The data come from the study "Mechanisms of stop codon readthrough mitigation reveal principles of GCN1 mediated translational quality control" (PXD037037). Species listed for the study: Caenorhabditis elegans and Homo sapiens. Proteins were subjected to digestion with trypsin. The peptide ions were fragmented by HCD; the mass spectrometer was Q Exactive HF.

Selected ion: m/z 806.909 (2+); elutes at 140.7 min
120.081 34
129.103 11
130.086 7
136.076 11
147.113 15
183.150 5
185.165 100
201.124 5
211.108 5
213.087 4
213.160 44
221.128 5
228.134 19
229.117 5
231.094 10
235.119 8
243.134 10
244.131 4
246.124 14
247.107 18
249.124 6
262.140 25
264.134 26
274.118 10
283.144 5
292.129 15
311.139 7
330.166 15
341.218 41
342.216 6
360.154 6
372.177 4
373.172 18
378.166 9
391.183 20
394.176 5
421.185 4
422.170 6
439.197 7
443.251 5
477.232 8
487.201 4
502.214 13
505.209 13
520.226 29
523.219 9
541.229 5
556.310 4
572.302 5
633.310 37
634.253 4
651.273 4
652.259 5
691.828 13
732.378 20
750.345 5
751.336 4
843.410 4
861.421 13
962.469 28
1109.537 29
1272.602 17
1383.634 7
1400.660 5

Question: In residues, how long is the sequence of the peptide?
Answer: Its length is 13 residues.

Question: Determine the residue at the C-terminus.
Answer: Lysine, i.e. K.

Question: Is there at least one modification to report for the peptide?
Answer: No, none.

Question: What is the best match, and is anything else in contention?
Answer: LVQYFTEVLEEDK, 0.99

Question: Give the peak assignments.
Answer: 147.113 y1+; 262.140 y2+; 391.183 y3+; 520.226 y4+; 633.310 y5+; 732.378 y6+; 861.421 y7+; 962.469 y8+; 1109.537 y9+; 1272.602 y10+; 1400.660 y11+; 213.160 b2+; 341.218 b3+; 129.103 y1-H2O+; 130.086 y1-NH3+; 244.131 y2-H2O+; 373.172 y3-H2O+; 502.214 y4-H2O+; 843.410 y7-H2O+; 1383.634 y11-NH3+; 691.828 y11-H2O++; 185.165 a2+; 201.124 int. EV-CO; 211.108 int. EV-H2O; 221.128 int. FT-CO; 228.134 int. VQ; 229.117 int. EV; 243.134 int. LE; 249.124 int. FT; 264.134 int. QY-CO; 283.144 int. YF-CO; 292.129 int. QY; 311.139 int. YF; 330.166 int. TEV; 360.154 int. FTE-H2O; 372.177 int. LEE; 378.166 int. FTE; 439.197 int. QYF; 443.251 int. TEVL; 477.232 int. FTEV; 487.201 int. LEED; 541.229 int. YFTE; 120.081 immonium F; 136.076 immonium Y

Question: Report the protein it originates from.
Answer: V-type proton ATPase subunit C (vha-11, Q9XXU9, Caenorhabditis elegans), residues 74 to 86.

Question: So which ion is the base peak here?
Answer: That peak, m/z 185.165, is a2+: the first 2 residues (LV), charge 1+, minus CO.

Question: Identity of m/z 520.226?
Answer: m/z 520.226 is labelled y4+, which refers to the last 4 residues (EEDK), charge 1+.

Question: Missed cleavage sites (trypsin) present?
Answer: Zero missed sites.